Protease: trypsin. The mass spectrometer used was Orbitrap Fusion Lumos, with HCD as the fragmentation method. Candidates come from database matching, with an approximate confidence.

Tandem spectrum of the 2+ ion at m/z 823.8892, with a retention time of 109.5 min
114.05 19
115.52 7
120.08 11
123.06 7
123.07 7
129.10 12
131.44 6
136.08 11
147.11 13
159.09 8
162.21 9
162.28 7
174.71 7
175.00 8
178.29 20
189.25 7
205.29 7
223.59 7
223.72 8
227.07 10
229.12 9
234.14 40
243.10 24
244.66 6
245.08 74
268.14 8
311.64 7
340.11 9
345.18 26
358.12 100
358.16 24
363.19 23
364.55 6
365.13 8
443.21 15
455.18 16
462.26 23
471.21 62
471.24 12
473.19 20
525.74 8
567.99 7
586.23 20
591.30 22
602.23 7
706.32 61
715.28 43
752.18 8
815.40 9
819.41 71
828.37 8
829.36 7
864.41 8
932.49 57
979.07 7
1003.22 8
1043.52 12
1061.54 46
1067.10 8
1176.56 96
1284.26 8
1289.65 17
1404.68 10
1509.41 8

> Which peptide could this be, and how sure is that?
(+42.01)-AEDLDELLDEVESK (confidence 0.99)

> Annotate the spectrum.
358.12 b3
1176.56 y10
245.08 int. ED
819.41 y7
471.21 b4
706.32 y6
932.49 y8
1061.54 y9
715.28 b6
234.14 y2
345.18 y3-H2O
358.16 int. EDL
243.10 b2
462.26 y4
363.19 y3
591.30 y5
473.19 int. EDLD
586.23 b5
114.05 b1
1289.65 y11
443.21 a4
147.11 y1
129.10 y1-H2O
1043.52 y9-H2O
471.24 int. LDEL
1404.68 y12
227.07 int. ED-H2O
229.12 int. DL
340.11 b3-H2O